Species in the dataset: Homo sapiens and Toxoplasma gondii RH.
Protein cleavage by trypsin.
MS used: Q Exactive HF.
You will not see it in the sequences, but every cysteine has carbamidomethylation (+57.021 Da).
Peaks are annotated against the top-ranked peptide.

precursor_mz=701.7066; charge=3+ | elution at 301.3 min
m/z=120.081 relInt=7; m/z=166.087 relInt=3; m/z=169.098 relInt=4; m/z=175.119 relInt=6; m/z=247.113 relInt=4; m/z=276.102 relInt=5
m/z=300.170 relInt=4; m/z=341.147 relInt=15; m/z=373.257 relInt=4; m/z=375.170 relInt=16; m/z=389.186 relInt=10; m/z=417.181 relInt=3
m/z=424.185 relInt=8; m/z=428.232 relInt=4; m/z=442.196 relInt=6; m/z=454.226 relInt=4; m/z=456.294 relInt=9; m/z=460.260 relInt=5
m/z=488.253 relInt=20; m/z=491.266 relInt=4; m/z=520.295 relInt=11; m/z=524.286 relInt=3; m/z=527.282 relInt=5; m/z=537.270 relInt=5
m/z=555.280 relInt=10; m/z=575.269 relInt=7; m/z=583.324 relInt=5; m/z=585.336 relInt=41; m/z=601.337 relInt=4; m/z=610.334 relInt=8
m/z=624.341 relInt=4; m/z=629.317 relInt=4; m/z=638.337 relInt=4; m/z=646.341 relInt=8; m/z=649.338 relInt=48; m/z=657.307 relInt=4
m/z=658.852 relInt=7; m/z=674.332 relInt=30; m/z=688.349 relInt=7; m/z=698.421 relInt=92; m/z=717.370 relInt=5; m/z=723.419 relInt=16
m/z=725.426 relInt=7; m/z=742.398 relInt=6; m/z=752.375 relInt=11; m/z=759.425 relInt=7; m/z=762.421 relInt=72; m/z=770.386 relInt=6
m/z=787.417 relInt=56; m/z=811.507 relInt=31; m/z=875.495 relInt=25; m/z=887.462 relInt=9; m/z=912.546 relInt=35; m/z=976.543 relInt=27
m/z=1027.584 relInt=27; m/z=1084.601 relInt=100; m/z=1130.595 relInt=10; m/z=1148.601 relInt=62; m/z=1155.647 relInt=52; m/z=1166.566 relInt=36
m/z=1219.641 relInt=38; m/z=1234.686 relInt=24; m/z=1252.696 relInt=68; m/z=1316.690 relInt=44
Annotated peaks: 169.098 -> PA internal; 175.119 -> y(1); 247.113 -> b(2); 276.102 -> M[+15.9949]Q internal; 300.170 -> LW internal; 341.147 -> PAGD internal; 373.257 -> y(3); 375.170 -> b(3); 389.186 -> M[+15.9949]QL internal; 428.232 -> QLW internal; 442.196 -> PAGDT internal; 456.294 -> y(4)-CH4SO; 460.260 -> a(4); 488.253 -> b(4); 520.295 -> y(4); 555.280 -> PAGDTL internal; 575.269 -> M[+15.9949]QLW internal; 585.336 -> y(5)-CH4SO; 610.334 -> b(5)-CH4SO; 646.341 -> a(5); 649.338 -> y(5); 657.307 -> b(5)-NH3; 658.852 -> y(12) 2+; 674.332 -> b(5); 698.421 -> y(6)-CH4SO; 723.419 -> b(6)-CH4SO; 759.425 -> a(6); 762.421 -> y(6); 770.386 -> b(6)-NH3; 787.417 -> b(6); 811.507 -> y(7)-CH4SO; 875.495 -> y(7); 976.543 -> y(8); 1027.584 -> y(9)-CH4SO; 1084.601 -> y(10)-CH4SO; 1130.595 -> y(10)-H2O; 1148.601 -> y(10); 1219.641 -> y(11); 1252.696 -> y(12)-CH4SO; 1316.690 -> y(12)
Sequence: VM[+15.9949]QLWLPAGDTLLEM[+15.9949]VVR
Conf.: almost certain
Other contenders: -
Formula: C94H155N23O27S2
Theoretical neutral mass: 2102.0904 Da
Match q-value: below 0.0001
From protein: Elongation factor 2, putative (BN1205_043820, B6KID3)
Residues: 313-330
Measured neutral mass: 2102.098 Da
Order not fixed by the main ion series: V1-M2, G9-D10